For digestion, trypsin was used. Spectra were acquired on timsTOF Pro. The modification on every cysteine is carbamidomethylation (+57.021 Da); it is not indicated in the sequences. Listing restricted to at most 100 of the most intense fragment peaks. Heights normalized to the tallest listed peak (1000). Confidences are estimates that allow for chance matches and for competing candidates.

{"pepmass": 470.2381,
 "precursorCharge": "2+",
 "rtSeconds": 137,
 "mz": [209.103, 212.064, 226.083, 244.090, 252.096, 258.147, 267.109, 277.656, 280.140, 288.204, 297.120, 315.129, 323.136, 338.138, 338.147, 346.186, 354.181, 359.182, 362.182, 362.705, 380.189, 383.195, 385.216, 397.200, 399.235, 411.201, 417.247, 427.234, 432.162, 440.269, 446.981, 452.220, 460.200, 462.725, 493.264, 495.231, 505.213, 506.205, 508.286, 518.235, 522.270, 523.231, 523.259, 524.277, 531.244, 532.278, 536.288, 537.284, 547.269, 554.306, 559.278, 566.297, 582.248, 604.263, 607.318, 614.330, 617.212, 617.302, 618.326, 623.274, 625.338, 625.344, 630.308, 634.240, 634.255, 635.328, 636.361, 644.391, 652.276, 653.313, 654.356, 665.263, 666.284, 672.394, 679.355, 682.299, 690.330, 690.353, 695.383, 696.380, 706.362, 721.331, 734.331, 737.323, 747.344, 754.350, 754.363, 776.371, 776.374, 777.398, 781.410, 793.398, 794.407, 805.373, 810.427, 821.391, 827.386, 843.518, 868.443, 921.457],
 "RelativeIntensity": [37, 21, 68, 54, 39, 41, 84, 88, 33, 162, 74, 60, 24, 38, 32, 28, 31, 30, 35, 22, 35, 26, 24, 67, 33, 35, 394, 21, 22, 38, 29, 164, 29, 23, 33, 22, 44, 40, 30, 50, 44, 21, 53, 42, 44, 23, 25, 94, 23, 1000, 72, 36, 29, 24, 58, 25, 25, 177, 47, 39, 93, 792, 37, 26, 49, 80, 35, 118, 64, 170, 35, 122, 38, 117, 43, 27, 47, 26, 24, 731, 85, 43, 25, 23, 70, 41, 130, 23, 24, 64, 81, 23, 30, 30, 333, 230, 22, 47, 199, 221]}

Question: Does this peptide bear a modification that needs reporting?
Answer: Nope.

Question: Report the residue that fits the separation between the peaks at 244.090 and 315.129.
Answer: Here the gap is 71.039, a match for alanine (A) with its residue mass of 71.037.

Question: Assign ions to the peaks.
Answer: int. AH at 209.10, b2-H2O at 226.08, b2 at 244.09, int. HE at 267.11, y4++ at 277.66, int. AAH at 280.14, y2 at 288.20, b3-H2O at 297.12, b3 at 315.13, int. AHE at 338.15, y7-NH3++ at 397.20, y3-H2O at 399.24, y3 at 417.25, a5 at 495.23, b5-H2O at 505.21, b5-NH3 at 506.21, b5 at 523.23, y4-H2O at 536.29, y4-NH3 at 537.28, y4 at 554.31, y5 at 625.34, b6-H2O at 634.26, b6 at 652.28, y6-NH3 at 679.36, y6 at 696.38, b7-H2O at 747.34, y7-NH3 at 793.40, y7 at 810.43

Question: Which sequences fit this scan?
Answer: ENAAHEIR, firm

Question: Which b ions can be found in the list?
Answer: b2, b3, b5 and b6.